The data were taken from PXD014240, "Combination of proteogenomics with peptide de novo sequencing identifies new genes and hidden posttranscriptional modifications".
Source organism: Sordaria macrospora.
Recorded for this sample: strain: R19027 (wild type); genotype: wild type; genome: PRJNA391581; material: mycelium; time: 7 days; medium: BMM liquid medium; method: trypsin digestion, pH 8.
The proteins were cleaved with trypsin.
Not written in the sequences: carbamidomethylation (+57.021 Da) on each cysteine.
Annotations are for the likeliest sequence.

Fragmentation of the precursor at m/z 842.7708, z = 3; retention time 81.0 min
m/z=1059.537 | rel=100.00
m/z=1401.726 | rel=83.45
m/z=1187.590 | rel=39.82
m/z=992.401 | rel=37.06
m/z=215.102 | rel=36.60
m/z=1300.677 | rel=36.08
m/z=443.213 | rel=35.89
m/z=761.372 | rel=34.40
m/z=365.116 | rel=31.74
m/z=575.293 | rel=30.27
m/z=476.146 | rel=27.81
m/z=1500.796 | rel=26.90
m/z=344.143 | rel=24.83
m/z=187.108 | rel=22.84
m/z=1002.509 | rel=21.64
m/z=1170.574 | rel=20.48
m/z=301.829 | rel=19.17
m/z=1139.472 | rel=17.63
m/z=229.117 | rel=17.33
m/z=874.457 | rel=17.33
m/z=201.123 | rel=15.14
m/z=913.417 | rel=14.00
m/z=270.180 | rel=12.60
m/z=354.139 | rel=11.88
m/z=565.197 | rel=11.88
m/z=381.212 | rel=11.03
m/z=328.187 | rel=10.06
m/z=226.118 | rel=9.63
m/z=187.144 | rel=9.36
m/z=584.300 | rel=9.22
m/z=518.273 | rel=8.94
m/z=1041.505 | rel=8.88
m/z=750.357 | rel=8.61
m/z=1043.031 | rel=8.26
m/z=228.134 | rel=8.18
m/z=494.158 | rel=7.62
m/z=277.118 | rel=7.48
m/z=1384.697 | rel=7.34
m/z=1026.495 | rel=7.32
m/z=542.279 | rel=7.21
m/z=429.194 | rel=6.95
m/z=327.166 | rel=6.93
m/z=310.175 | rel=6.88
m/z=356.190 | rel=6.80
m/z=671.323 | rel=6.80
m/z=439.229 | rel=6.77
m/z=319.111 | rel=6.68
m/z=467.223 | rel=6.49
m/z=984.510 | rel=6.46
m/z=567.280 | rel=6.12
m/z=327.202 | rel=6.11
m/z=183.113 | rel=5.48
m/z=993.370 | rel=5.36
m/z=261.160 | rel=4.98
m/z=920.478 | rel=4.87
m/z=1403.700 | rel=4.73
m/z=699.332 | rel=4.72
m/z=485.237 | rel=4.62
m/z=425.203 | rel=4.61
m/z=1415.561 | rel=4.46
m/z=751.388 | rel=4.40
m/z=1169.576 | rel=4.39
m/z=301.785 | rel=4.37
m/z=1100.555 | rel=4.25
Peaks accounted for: 310.18: y2 +YK; 381.21: y3 +A; 518.27: y4 +H; 575.29: y5 +G; 761.37: y6 +W; 874.46: y7 +L; 1002.51: y9 +GA; 1059.54: y10 +G; 1187.59: y11 +Q; 1300.68: y12 +L; 1401.73: y13 +T; 1500.80: y14 +V; 215.10: b2 +VD; 328.19: b3 +L; 443.21: b4 +D; 542.28: b5 +V; 671.32: b6 +E; 913.42: b8 +QN; 1170.57: y11-NH3; 1384.70: y13-NH3; 984.51: y18-NH3^2; 425.20: b4-H2O; 1100.56: b21-NH3^2; 187.11: a2; 183.11: VT-H2O internal; 201.12: VT internal; 228.13: NL internal; 229.12: DL internal; 327.20: NLV internal; 344.14: DLD internal; 356.19: QNL internal; 485.24: EQNL internal
Sequences that fit:
- VDLDVEQNLVTLQGGALWGHAYK | confident
Modified residues: none | Elemental formula: C114H176N30O35 | Theoretical neutral mass: 2525.2914 Da | Backbone bonds with an ion: 18 of 22 | Organism: Sordaria macrospora | Order not fixed by the main ion series: V1-D2, Q7-N8, G15-A16, Y22-K23